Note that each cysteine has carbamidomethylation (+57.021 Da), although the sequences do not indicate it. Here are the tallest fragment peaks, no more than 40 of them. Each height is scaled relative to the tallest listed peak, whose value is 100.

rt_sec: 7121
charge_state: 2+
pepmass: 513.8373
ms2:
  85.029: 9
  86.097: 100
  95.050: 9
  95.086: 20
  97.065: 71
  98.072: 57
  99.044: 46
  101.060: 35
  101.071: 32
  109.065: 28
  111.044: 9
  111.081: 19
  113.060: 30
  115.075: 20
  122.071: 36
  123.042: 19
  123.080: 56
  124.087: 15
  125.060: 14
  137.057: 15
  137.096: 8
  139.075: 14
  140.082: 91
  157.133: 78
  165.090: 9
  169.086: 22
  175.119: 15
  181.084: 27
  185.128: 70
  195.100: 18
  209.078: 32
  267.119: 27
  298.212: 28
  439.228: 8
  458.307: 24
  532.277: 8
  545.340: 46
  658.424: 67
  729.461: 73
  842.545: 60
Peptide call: ALLALSGLIR 99%
Modified residues: none; Molecular formula: C47H87N13O12; Calculated monoisotopic mass: 1025.6597 Da; Precursor mass error: +0.3 ppm; Matched intensity: 41%; Bonds covered: 6 of 9; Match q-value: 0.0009; Species: Chlamydomonas reinhardtii; Neutral mass: 1025.660 Da; Order taken from the database: A1-L2, G7-I9
Peak identities: 86.097 is immonium L/I, 157.133 is a2, 175.119 is y1, 185.128 is b2, 298.212 is b3, 458.307 is y4, 545.340 is y5, 658.424 is y6, 729.461 is y7, 842.545 is y8

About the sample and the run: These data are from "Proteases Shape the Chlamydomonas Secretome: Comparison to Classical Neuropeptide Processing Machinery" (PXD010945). The sample was sourced from Chlamydomonas reinhardtii. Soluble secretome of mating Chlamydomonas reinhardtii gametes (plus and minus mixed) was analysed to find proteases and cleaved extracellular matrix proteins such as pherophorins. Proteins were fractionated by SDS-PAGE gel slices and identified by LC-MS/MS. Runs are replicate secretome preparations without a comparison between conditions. Conditions of this sample: material: soluble secretome of mating gametes; extract: SDS-PAGE gel slice, tryptic digest. Peptides were produced with trypsin as the protease. Acquisition was done on Orbitrap Fusion.